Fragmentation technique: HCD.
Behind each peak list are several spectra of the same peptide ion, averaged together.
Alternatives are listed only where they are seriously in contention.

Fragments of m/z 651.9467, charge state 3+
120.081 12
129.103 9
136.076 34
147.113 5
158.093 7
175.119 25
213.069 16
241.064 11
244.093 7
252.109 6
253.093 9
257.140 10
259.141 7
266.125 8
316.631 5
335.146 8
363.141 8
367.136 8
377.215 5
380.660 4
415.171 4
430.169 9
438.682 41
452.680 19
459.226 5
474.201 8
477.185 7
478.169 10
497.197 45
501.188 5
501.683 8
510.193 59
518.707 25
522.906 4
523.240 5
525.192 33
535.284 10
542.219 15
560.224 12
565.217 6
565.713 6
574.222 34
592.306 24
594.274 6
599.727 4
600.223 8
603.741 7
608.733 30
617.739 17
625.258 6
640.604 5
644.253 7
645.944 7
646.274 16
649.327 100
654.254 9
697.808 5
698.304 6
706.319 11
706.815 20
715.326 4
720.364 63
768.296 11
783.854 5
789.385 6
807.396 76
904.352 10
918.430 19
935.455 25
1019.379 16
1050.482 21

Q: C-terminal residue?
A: R = arginine.

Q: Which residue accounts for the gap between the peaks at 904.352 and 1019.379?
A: The match is aspartate (D): gap 115.027, residue mass 115.027.

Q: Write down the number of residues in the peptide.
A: Length: 19 residues.

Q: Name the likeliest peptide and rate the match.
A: C(+39.99)PFHQGGHDQSAGGGTTTR, secure, 99%

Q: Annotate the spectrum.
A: 120.081 = imm(F) | 158.093 = y1-NH3 | 175.119 = y1 | 213.069 = a2 | 241.064 = b2 | 244.093 = internal DQ | 252.109 = internal GGH | 253.093 = internal HD | 259.141 = y2-NH3 | 266.125 = internal HQ | 367.136 = internal GGHD | 377.215 = y3 | 452.680 = b8^2+ | 459.226 = y10-H2O^2+ | 497.197 = a4 | 501.188 = b9-H2O^2+ | 501.683 = b9-NH3^2+ | 510.193 = b9^2+ | 522.906 = y16^3+ | 523.240 = y16^3+ iso1 | 525.192 = b4 | 535.284 = y5 | 565.217 = b10-H2O^2+ | 565.713 = b10-NH3^2+ | 574.222 = b10^2+ | 592.306 = y6 | 594.274 = y12^2+ | 608.733 = b11-H2O^2+ | 617.739 = b11^2+ | 644.253 = b12-H2O^2+ | 645.944 = precursor-H2O^3+ | 646.274 = precursor-NH3^3+ | 649.327 = y7 | 706.319 = y15-H2O^2+ | 706.815 = y15-NH3^2+ | 715.326 = y15^2+ | 720.364 = y8 | 783.854 = y16^2+ | 789.385 = y9-H2O | 807.396 = y9 | 904.352 = b8 | 918.430 = y10-NH3 | 935.455 = y10 | 1019.379 = b9 | 1050.482 = y11